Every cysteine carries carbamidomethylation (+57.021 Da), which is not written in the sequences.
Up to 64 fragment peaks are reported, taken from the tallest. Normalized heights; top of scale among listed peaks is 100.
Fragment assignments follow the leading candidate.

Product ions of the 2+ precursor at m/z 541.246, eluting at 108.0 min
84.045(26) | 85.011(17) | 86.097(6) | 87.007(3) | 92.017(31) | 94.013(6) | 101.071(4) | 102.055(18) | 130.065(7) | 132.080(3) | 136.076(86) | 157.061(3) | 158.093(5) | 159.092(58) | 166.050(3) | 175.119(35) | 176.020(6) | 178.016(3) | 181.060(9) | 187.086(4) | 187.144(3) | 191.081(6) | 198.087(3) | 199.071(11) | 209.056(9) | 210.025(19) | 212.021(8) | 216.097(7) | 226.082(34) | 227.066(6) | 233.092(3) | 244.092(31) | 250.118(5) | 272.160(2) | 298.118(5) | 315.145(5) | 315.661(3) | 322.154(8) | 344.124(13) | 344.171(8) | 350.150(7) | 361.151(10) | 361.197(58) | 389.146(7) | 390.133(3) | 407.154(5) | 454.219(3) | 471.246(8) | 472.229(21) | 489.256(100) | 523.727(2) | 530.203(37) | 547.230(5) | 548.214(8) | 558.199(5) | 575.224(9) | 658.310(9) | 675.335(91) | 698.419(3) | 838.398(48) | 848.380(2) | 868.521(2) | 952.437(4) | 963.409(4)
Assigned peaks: y3 489.256 | y4 675.335 | imm Y 136.076 | imm W 159.092 | y2 361.197 | y5 838.398 | y1 175.119 | b2-H2O 226.082 | b2 244.092 | imm E-H2O 84.045 | y3-NH3 472.229 | a1 102.055 | y4-NH3 658.310 | b4-H2O 575.224 | y2-NH3 344.171 | int. YW-CO 322.154 | y3-H2O 471.246 | b3-H2O 389.146 | a2 216.097 | int. YW 350.150 | b2-NH3 227.066 | y1-NH3 158.093 | b3 407.154 | int. WQ 315.145 | y6 952.437 | imm Q 101.071 | b3-NH3 390.133
Suggested sequence: ENYWQWR
Confidence in the match: high, 99%
PTMs: none
Formula: C51H64N14O13
Share of listed intensity explained: 72%
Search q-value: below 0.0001
Neutral mass: 1080.477 Da

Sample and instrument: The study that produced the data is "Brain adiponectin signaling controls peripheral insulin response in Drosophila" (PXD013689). Source species: Drosophila melanogaster. Conditions of this sample: material: whole larvae lysate; extract: anti-Myc immunoprecipitation. Proteins were subjected to digestion with trypsin. Acquired on Q Exactive.